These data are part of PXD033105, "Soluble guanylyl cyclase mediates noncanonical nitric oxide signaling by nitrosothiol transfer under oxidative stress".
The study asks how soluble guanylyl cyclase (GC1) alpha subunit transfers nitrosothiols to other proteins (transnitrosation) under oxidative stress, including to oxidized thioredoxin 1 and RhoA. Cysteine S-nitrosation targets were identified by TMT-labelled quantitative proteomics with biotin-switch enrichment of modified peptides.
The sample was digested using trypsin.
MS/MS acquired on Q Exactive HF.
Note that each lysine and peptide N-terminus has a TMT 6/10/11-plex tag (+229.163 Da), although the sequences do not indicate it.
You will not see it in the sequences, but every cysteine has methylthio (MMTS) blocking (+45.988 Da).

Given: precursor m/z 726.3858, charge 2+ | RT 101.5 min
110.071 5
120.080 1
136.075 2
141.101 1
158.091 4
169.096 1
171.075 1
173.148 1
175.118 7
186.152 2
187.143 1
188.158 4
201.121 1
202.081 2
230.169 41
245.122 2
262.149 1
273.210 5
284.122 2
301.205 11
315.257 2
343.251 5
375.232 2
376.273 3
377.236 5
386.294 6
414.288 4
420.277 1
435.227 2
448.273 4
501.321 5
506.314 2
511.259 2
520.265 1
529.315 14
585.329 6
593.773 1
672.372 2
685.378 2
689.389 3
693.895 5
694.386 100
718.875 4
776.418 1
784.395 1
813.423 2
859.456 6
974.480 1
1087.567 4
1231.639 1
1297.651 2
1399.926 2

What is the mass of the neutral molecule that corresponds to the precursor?
1450.757 Da, i.e. (m/z − 1.00728) × 2.

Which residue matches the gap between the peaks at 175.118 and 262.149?
For a gap of 87.031, the match is serine (S), with residue mass 87.032.

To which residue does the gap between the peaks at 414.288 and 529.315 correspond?
Gap: 115.027 | Match: aspartate (D) | Residue mass: 115.027

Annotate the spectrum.
694.39 = p-64^2; 230.17 = cleaved tag; 529.32 = b3; 301.21 = b1; 175.12 = y1; 386.29 = a2; 859.46 = y8-64; 273.21 = a1; 501.32 = a3; 158.09 = y1-17; 414.29 = b2; 1087.57 = y10-64; 689.39 = y6; 813.42 = b6-64; 245.12 = y2-17; 375.23 = y3; 776.42 = y7; 974.48 = y9-64; 262.15 = y2

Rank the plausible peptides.
AIDM(+15.99)SNVTLSR
Confidence: 99%

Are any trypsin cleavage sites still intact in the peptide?
The peptide contains none.

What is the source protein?
Ryanodine receptor 2 (Ryr2, E9Q401, Mus musculus), residues 2824 to 2834; number of other genes with the same peptide: 1.